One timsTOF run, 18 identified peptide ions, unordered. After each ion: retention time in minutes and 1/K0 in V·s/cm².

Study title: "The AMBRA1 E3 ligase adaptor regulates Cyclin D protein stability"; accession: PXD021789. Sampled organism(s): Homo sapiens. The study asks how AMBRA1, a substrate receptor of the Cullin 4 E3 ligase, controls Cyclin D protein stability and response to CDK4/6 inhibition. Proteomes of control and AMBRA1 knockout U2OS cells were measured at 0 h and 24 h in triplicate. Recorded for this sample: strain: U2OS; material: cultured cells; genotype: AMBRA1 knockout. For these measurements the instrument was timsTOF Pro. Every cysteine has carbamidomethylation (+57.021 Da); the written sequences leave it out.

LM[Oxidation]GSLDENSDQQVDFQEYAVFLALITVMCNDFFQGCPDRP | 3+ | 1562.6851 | 47.1 min | 1.262
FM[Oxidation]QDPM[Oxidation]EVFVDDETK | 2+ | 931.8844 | 18.2 min | 1.116
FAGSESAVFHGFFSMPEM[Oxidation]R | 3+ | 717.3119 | 26.6 min | 0.878
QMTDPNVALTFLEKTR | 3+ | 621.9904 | 39.8 min | 0.930
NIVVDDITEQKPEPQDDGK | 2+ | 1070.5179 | 16.1 min | 1.219
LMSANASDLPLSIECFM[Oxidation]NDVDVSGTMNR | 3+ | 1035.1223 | 37.0 min | 1.071
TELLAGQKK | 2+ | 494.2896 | 0.5 min | 0.853
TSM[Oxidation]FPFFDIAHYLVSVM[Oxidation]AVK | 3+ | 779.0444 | 40.0 min | 0.921
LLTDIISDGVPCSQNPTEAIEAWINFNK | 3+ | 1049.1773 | 39.7 min | 1.102
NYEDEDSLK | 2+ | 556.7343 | 6.8 min | 0.887
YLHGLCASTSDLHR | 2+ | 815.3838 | 12.7 min | 1.080
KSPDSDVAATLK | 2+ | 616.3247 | 8.4 min | 0.937
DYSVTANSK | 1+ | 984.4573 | 4.0 min | 1.262
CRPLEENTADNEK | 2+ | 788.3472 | 3.3 min | 1.020
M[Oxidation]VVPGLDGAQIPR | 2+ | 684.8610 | 19.7 min | 0.976
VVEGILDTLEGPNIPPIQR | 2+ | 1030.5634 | 29.4 min | 1.183
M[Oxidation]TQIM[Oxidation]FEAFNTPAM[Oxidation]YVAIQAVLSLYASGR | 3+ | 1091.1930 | 46.1 min | 1.127
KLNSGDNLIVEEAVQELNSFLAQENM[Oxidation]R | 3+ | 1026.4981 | 41.2 min | 1.052